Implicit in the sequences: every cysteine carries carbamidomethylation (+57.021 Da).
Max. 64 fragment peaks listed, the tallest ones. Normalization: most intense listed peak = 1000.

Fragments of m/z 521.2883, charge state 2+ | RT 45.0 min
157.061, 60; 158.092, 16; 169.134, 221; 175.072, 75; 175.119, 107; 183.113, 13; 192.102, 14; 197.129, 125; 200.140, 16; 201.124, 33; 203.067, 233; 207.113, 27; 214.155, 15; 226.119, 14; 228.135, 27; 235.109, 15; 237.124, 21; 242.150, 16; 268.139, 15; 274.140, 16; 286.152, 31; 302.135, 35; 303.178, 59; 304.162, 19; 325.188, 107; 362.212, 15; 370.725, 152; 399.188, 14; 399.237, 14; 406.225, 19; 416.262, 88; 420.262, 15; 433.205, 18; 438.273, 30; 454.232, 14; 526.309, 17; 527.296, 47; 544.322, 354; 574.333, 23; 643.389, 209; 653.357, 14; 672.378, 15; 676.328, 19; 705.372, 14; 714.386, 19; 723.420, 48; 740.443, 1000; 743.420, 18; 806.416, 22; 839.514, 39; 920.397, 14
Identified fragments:
mz,ion
175.119,y1 +R
303.178,y2 +Q
416.262,y3 +I
544.322,y4 +Q
643.389,y5 +V
740.443,y6 +P
370.725,y6(2+)
839.514,y7 +V
420.262,y7(2+)
203.067,b2 +SD
302.135,b3 +V
399.188,b4 +P
158.092,y1-NH3
286.152,y2-NH3
399.237,y3-NH3
526.309,y4-H2O
527.296,y4-NH3
723.420,y6-NH3
362.212,y6-NH3(2+)
175.072,a2
274.140,a3
169.134,internal-VP-CO
197.129,internal-VP
200.140,internal-VQ-CO
214.155,internal-QI-CO
228.135,internal-VQ
242.150,internal-QI
325.188,internal-PVQ
438.273,internal-PVQI
ID: SDVPVQIQR
Match confidence: 0.99
Other contenders: nothing close
Modified residues: none
Elemental formula: C44H76N14O15
Theoretical neutral mass: 1040.5615 Da
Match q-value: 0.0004
Protein: Uncharacterized protein (THAPS_23510, B5YN99)

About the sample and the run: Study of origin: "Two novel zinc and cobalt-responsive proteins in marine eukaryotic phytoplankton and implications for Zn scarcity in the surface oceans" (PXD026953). Sample details: organism: Thalassiosira pseudonana; strain: CCMP1335; material: whole cells; treatment: cobalt added (no zinc); time: log phase; medium: EDTA-buffered trace metal seawater medium. The proteins were cleaved with trypsin. The data come from Q Exactive.